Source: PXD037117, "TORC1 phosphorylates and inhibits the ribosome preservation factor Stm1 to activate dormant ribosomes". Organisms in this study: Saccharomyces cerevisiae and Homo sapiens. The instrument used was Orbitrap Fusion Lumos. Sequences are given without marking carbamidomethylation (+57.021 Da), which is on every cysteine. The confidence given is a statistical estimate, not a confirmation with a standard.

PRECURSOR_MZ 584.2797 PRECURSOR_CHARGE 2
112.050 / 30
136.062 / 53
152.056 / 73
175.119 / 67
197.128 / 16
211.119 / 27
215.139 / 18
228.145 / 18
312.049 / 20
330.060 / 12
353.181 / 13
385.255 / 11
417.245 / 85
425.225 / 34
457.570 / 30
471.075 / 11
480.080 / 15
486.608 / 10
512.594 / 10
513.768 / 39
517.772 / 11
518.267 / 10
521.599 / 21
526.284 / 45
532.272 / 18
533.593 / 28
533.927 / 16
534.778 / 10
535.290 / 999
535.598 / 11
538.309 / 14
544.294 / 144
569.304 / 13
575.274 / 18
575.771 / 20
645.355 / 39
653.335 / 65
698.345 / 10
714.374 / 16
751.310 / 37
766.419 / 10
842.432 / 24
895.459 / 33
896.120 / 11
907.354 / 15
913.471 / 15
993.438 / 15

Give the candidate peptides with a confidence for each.
1) ARQS[+79.9663]LDLER (0.99)

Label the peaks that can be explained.
175.119	y1
417.245	y3
532.272	y4
645.355	y5
228.145	b2
751.310	b6
993.438	b8
714.374	y6-H3PO4
842.432	y7-H3PO4
211.119	b2-NH3
425.225	b4-H3PO4
538.309	b5-H3PO4
653.335	b6-H3PO4
766.419	b7-H3PO4
895.459	b8-H3PO4
535.290	parent-H3PO4 2+
575.274	parent-H2O 2+
575.771	parent-H2O 2+ 13C

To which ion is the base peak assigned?
Assignment for m/z 535.290: parent-H3PO4 2+, i.e. the whole peptide after loss of phosphoric acid.

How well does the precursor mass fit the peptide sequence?
The calculated m/z comes out at 584.2795, for an error of +0.3 ppm.